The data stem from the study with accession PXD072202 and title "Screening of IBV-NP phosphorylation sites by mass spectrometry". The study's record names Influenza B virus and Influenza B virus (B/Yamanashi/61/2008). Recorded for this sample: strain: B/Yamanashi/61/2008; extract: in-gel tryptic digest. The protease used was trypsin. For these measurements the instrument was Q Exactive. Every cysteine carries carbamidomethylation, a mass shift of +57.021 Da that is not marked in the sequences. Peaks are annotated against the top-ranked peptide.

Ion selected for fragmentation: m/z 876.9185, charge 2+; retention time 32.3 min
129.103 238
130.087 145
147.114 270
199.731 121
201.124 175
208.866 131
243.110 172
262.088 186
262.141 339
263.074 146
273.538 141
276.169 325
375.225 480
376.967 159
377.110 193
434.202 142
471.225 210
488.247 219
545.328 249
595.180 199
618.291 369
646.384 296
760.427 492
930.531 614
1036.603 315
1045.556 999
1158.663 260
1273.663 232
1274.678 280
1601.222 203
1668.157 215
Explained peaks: 129.103 is y1-H2O; 130.087 is y1-NH3; 147.114 is y1; 262.088 is internal NM[Oxidation]; 262.141 is y2; 375.225 is y3; 545.328 is y5; 595.180 is b5; 646.384 is y6; 760.427 is y7; 930.531 is y9; 1045.556 is y10; 1158.663 is y11; 1273.663 is y12
Match: MSNM[Oxidation]DIDGINTGIIDK, likely; else M[Oxidation]SNMDIDGINTGIIDK, unlikely